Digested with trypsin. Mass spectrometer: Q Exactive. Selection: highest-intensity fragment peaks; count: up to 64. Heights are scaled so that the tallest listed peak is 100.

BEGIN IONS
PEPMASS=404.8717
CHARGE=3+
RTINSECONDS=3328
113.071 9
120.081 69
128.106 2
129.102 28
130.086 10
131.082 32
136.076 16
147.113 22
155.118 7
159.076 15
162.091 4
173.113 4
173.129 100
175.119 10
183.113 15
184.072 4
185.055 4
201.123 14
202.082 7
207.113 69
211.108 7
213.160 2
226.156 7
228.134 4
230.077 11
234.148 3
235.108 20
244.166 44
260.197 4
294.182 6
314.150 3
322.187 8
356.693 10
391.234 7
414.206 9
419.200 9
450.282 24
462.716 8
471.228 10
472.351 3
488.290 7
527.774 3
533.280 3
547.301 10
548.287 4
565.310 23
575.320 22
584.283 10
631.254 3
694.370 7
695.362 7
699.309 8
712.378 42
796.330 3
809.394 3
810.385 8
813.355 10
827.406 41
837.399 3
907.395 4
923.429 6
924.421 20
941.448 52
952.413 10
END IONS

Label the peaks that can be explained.
internal SL-CO (173.129); imm(F) (120.081); y7+ (941.448); a3+ (244.166); y5+ (712.378); y6+ (827.406); a2+ (131.082); y1-H2O+ (129.102); y3+ (450.282); y4+ (565.310); y1+ (147.113); y7-NH3+ (924.421); internal SL-H2O (183.113); b2+ (159.076); internal SL (201.123); internal ND (230.077); y5++ (356.693); y7++ (471.228); y1-NH3+ (130.086); y4-H2O+ (547.301); y6++ (414.206); y7-NH3++ (462.716); y6-NH3+ (810.385); y5-H2O+ (694.370); internal ND-CO (202.082); y2+ (294.182); y4-NH3+ (548.287); internal LN (228.134); y6-H2O+ (809.394); y8++ (527.774)

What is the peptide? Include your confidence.
ASLNDFDRFK, near certain, 99%

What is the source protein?
Large ribosomal subunit protein eL14 domain-containing protein (LOC101265930, A0A3Q7GMW4), residues 100 to 109 (not unique: other genes encoding it, 1).

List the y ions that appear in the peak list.
y1, y2, y3, y4, y5, y6, y7 and y8.

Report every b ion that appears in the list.
b2.

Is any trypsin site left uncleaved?
Number missed: 1, directly after R8.